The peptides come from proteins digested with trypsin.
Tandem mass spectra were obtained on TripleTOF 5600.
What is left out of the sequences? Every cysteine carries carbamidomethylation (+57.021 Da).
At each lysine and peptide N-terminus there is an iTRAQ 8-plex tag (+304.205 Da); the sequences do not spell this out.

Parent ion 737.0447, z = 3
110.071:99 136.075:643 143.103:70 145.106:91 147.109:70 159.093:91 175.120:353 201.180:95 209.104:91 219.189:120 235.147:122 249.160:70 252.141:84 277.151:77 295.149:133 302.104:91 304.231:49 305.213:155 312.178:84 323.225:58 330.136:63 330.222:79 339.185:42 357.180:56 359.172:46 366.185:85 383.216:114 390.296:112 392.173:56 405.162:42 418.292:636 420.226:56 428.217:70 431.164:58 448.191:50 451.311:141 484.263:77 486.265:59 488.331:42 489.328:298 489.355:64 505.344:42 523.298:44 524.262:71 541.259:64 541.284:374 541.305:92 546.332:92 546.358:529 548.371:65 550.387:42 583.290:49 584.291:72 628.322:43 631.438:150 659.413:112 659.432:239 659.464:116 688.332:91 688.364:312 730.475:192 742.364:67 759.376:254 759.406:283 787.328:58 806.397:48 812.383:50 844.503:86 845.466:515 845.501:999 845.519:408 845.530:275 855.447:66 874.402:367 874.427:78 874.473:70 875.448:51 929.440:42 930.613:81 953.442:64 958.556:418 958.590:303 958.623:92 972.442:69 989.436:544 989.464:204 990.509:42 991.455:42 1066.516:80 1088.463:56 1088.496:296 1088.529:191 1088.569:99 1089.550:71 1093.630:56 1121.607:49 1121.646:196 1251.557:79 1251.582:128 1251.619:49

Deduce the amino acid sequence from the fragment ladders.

The precursor is at m/z 737.0447, its charge is 3+, and its neutral mass is 2208.112 Da.

From the C-terminus, the y series, with water plus one proton (19.018) as its origin:
y1 175.120: +156.102 = R
y2 312.178: +137.058 = H
y3 383.216: +71.038 = A
y4 484.263: +101.047 = T
y5 541.284: +57.021 = G
y6 688.364: +147.080 = F
y 874.427: +186.063 = possibly W, or A + D, or E + G
y 989.436: +115.009 = a mass that would fit D
y 1088.496: +99.060 = V
Remainder from the last y ion to MH+: 1120.62 = a stretch of undetermined residues

Start at 1.007 (a proton) and follow the b series from the N-terminus:
b1 418.292: +417.285 = L/I with the terminal +304.21
b2 489.328: +71.036 = A
b3 546.358: +57.030 = G
b4 659.432: +113.074 = L/I
b5 730.475: +71.043 = A
b6 845.501: +115.026 = D
b7 958.590: +113.089 = L/I
b8 1121.646: +163.056 = Y

Combined: LAGLADLYV<gap 115.009><gap 186.063>FGTAHR. These steps give only the mass of each gap. Each L may be isoleucine.

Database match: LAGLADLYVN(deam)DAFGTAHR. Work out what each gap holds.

N(deam) accounts for the 115.009 gap (calc. 115.027).
DA accounts for the 186.063 gap (calc. 186.064).
Its calculated mass is 2208.148 Da, and the precursor gives 2208.112.

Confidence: firm
Ion assignments: 110.071 (immonium H), 136.075 (immonium Y), 175.120 (y1), 209.104 (AH internal), 295.149 (y2-17), 305.213 (intact tag), 312.178 (y2), 366.185 (y3-17), 383.216 (y3), 390.296 (a1), 418.292 (b1), 484.263 (y4), 489.328 (b2), 524.262 (y5-17), 541.284 (y5), 546.358 (b3), 659.432 (b4), 688.364 (y6), 730.475 (b5), 742.364 (y7-17), 759.376 (y7), 845.501 (b6), 874.427 (y8), 958.590 (b7), 989.436 (y9), 1088.496 (y10), 1121.646 (b8), 1251.582 (y11)